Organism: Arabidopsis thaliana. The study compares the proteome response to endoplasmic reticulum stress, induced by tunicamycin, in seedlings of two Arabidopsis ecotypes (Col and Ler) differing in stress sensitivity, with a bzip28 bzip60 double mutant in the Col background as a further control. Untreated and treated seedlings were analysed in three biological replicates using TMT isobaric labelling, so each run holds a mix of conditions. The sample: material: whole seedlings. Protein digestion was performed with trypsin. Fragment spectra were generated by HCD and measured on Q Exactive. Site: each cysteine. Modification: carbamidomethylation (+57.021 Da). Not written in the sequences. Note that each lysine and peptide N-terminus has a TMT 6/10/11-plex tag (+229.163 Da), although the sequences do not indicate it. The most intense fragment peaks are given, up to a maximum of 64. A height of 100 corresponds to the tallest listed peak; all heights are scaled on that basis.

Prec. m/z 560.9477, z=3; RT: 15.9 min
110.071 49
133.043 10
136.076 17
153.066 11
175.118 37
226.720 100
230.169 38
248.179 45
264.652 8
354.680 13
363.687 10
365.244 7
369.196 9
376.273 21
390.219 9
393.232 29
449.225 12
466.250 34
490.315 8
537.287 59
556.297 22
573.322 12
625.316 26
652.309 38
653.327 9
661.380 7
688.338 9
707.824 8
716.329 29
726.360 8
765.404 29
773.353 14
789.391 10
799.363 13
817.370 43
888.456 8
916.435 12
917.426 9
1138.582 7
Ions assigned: 175.118: y1; 369.196: y3; 466.250: y4; 537.287: y5; 652.309: y6; 765.404: y7; 393.232: b1; 556.297: b2; 716.329: b3; 817.370: b4; 916.435: b5; 449.225: y4-17; 799.363: b4-18; 365.244: a1; 688.338: a3; 888.456: a5; 110.071: Imm-H; 133.043: Imm-C(cam); 136.076: Imm-Y; 230.169: whole tag; 917.426: b5 13C
Match: YYCTVIDAPGHR [99%]
Chemical formula: C72[13C]4H114N19[15N]O21S | Monoisotopic mass: 1679.8293 Da | Precursor mass error: -4.8 ppm | Bonds covered: 10 of 11 | Observed mass: 1679.821 Da